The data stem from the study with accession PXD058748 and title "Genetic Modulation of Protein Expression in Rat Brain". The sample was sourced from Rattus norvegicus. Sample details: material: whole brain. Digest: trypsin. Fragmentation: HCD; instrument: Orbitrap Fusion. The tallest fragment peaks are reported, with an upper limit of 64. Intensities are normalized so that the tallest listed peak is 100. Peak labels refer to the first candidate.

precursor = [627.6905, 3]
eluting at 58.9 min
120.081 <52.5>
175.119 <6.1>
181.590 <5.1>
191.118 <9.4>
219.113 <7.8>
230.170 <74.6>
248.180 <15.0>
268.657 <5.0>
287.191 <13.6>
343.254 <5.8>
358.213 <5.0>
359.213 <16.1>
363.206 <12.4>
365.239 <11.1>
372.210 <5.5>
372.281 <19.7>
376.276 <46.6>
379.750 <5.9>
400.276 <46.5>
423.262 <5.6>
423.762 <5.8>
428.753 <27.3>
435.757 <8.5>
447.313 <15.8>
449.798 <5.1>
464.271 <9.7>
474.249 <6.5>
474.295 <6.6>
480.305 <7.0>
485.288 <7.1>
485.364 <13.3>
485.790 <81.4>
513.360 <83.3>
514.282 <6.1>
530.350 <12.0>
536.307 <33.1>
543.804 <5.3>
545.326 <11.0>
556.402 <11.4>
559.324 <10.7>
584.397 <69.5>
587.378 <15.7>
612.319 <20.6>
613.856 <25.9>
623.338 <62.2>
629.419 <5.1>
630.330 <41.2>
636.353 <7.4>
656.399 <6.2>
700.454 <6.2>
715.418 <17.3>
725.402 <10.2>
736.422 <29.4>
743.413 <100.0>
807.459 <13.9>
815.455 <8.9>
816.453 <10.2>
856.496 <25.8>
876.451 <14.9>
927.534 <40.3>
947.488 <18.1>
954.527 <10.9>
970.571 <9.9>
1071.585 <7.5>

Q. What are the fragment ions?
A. 376.276 is y1 +K[+229.1629]; 536.307 is y2 +C[+57.0215]; 268.657 is y2(2+); 623.338 is y3 +S; 736.422 is y4 +L; 807.459 is y5 +A; 954.527 is y6 +F; 359.213 is b1 +[+229.1629]-E; 630.330 is b4 +PSS; 743.413 is b5 +I; 856.496 is b6 +I; 927.534 is b7 +A; 612.319 is b4-H2O; 725.402 is b5-H2O; 715.418 is a5; 120.081 is imm(F); 230.170 is cleaved tag

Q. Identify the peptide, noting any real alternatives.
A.
* [+229.1629]-EPSSIIAFALSC[+57.0215]K[+229.1629]	99%

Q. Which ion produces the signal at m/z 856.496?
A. m/z 856.496 is assigned as b6, that is, the first 6 residues (EPSSII), charge 1+.

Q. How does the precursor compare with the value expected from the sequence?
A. Taking 627.6900 as the calculated m/z, the error equals +0.7 ppm.